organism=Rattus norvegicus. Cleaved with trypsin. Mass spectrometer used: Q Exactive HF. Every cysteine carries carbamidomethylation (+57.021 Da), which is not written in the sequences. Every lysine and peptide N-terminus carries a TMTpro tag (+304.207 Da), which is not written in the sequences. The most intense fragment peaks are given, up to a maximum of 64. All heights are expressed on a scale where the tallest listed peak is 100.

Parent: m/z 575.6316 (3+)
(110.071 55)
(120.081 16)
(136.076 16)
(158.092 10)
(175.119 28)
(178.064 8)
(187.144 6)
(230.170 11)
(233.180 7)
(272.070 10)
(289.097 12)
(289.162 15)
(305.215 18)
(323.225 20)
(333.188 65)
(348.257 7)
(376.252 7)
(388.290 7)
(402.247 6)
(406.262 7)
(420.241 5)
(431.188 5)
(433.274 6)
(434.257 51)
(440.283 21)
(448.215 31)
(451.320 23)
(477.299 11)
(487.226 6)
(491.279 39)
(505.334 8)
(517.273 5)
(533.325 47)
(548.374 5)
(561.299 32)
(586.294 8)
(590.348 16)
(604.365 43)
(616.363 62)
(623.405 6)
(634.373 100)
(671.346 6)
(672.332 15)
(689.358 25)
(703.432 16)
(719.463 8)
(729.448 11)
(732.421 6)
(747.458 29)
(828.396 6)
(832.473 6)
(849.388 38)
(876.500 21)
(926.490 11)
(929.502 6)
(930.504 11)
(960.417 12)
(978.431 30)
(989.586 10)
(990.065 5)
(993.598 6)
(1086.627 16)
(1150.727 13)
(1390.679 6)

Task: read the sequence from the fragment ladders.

Precursor at m/z 575.6316 and 3+, hence neutral mass 1723.873 Da.

y ladder, read from the C-terminal end, beginning with water plus a proton (19.018):
y1 175.119: +156.101 = R
y3 333.188: +158.069 = a mass that would fit A + S, or G + T
y4 448.215: +115.027 = D
y5 561.299: +113.084 = L/I
y6 689.358: +128.059 = Q
y7 849.388: +160.030 = C(+57.02)
y8 978.431: +129.043 = E
Last y -> MH+ (whole peptide): 746.45 = a stretch of undetermined residues

Start at 1.007 (a proton) and follow the b series from the N-terminus:
b1 434.257: +433.250 = E with the terminal +304.21
b2 533.325: +99.068 = V
b3 634.373: +101.048 = T
b4 747.458: +113.085 = L/I
b5 876.500: +129.042 = E

The steps fix EVTLECQLD{158.069}R, where a mass stands for residues that they leave open. Mass does not tell L from I, so L stands for either.

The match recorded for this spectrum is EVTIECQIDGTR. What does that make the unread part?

GT weighs 158.069, for the gap of 158.069.
Its calculated mass is 1723.874 Da, and the precursor gives 1723.873.

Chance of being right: 0.99
Matched peaks:
y1-NH3	158.092
y1	175.119
internal CQ	289.097
intact tag	305.215
y3	333.188
a1	406.262
y4-NH3	431.188
b1	434.257
y4	448.215
a2	505.334
b2	533.325
y5	561.299
b3-H2O	616.363
b3	634.373
y6-H2O	671.346
y6-NH3	672.332
y6	689.358
a4	719.463
b4-H2O	729.448
b4	747.458
y7	849.388
b5	876.500
y8-H2O	960.417
y8	978.431